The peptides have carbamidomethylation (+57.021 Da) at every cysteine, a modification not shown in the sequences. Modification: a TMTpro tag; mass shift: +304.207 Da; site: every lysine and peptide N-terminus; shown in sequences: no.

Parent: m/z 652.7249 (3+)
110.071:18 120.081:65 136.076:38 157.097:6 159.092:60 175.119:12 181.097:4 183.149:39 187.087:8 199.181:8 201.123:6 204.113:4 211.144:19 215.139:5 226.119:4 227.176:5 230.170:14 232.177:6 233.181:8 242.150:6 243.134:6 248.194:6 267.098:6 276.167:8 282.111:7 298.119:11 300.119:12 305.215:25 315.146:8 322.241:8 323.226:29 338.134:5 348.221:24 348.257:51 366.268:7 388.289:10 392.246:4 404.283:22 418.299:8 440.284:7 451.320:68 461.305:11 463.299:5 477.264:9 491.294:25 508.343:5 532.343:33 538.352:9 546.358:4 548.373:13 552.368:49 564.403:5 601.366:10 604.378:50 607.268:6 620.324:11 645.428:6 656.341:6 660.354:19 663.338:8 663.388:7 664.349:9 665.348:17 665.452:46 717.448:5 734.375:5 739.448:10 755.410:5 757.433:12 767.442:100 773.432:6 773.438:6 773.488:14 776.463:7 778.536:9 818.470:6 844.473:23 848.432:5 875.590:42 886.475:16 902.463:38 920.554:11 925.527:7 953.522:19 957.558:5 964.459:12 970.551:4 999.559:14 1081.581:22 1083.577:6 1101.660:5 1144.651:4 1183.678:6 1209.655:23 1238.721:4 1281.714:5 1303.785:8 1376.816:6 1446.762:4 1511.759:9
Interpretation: WLYWQPILTK (confidence 99%)
Chemical formula: C85[13C]14H148N16[15N]4O20
Precursor mass error: -0.1 ppm
Matched intensity: 38%
Bond coverage: 9 of 9
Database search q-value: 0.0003
Order not shown by the fragments: none
Labelled peaks: 451.32: y1; 552.37: y2; 665.45: y3; 778.54: y4; 875.59: y5; 491.29: b1; 604.38: b2; 767.44: b3; 953.52: b4; 1081.58: b5; 463.30: a1; 739.45: a3; 925.53: a4; 136.08: immonium Y; 159.09: immonium W; 305.22: cleaved tag

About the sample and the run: This sample is of Rattus norvegicus origin. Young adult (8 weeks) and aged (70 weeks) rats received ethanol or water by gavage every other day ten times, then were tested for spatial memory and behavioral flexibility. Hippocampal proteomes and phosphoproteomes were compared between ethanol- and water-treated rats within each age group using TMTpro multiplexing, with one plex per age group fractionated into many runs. Recorded for this sample: material: hippocampus; time: aged (70 weeks old at start); tmt mix: ethanol gavage and water gavage rats; fraction: 7. Proteins were cut into peptides with trypsin. The mass spectrometer used for acquisition was Q Exactive HF.